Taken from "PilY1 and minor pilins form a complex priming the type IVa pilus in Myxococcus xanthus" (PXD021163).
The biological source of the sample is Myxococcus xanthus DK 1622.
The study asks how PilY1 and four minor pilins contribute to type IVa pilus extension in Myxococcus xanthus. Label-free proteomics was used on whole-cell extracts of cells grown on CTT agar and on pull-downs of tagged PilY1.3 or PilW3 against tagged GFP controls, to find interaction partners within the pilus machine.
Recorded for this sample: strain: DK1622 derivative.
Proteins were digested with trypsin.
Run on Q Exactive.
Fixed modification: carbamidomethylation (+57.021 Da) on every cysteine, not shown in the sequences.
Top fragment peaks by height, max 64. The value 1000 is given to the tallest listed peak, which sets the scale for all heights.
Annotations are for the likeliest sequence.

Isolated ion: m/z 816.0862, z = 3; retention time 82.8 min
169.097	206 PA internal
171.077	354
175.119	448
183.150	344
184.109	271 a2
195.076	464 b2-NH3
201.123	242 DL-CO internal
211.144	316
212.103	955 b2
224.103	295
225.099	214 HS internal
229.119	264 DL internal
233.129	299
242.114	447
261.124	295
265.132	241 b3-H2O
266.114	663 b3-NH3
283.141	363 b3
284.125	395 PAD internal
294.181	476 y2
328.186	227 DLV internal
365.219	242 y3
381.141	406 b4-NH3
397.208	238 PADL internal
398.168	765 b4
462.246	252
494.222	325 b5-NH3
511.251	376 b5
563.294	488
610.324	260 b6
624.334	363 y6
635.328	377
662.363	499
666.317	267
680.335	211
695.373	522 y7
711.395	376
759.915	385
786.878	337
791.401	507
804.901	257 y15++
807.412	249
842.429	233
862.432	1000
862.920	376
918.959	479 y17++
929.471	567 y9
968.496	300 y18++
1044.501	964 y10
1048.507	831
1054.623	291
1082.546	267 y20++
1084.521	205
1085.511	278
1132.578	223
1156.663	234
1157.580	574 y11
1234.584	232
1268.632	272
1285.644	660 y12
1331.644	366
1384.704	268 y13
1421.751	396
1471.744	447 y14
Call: NPADLVIDHSVQIDSFATSAAFK
Estimated confidence: 0.90
Elemental formula: C109H168N28O36
Mass error: +7.8 ppm
Backbone bonds with an ion: 16 of 22
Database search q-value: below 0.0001
Protein: Aconitate hydratase (acnA, Q1DCK3)
Location: 119-141
Protein's organism: Myxococcus xanthus